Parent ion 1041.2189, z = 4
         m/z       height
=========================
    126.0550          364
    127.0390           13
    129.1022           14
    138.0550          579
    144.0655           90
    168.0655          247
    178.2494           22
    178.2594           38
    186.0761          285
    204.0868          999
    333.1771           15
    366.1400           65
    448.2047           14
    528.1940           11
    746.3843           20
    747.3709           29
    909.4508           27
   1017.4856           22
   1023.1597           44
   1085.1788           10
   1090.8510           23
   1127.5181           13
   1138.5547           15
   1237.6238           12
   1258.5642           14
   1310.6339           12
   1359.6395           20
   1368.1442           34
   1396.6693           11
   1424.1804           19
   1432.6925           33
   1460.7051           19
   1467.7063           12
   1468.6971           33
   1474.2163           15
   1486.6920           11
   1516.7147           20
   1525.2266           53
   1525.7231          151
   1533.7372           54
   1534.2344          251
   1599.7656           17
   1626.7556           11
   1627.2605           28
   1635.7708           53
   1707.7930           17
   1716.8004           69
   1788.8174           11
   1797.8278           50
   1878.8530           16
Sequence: none found
Measured neutral mass: 4160.846 Da

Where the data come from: Sample organism: Homo sapiens. The sample: material: cell lysate affinity pull-down; extract: anti-HA pull-down. Enzyme: Glu-C. Peptides were fragmented with HCD and the spectra were recorded on Orbitrap Fusion Lumos.